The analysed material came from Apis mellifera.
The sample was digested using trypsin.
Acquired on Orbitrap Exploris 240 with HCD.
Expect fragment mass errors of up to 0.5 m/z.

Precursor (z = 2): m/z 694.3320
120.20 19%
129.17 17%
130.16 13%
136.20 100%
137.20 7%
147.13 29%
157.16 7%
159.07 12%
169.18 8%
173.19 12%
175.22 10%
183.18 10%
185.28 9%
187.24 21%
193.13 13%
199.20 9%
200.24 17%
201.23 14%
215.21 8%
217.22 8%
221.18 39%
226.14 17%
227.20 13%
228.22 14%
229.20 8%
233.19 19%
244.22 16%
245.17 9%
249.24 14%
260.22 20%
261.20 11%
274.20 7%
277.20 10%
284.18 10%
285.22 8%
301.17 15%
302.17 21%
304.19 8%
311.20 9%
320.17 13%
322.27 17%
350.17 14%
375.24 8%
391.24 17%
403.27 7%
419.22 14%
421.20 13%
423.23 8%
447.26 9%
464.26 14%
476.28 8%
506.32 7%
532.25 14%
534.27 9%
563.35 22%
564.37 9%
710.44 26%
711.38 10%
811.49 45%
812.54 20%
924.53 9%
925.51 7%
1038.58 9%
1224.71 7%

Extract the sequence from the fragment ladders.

A precursor at m/z 694.3320 with charge 2+ means a neutral mass of 1386.649 Da.

y series, read from the C-terminus, beginning at water plus a proton (19.018):
y1 147.13: +128.11 = K/Q
y2 260.22: +113.09 = L/I
y3 391.24: +131.02 = M
y4 506.32: +115.08 = D
y5 563.35: +57.03 = G
y6 710.44: +147.09 = F
y7 811.49: +101.05 = T
y8 924.53: +113.04 = L/I
y9 1038.58: +114.05 = N
The gap from the last y ion to the whole peptide (MH+) is 349.08, which corresponds to perhaps W + Y (order unknown)

b ions in order from the N-terminus, measured from a proton (1.007):
b2 221.18: +220.17 = perhaps G + Y (order unknown)
b3 350.17: +128.99 = E
b4 464.26: +114.09 = N

Together the steps give <220.17>ENLTFGDML(K/Q), with each open stretch written as its mass. L is written for L/I.

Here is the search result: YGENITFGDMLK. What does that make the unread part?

220.17 Da is YG, whose residues add up to 220.085.
Calculated mass 1386.649 Da; observed 1386.649 Da.

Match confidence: 99%
Identified fragments: Imm-F at 120.20, y1-H2O at 129.17, y1 at 147.13, a2 at 193.13, b2 at 221.18, y2 at 260.22, a3 at 322.27, b3 at 350.17, y3 at 391.24, b4-NH3 at 447.26, b4 at 464.26, y4 at 506.32, y5 at 563.35, y5 isotope at 564.37, y6 at 710.44, y6 isotope at 711.38, y7 at 811.49, y7 isotope at 812.54, y8 at 924.53, y9 at 1038.58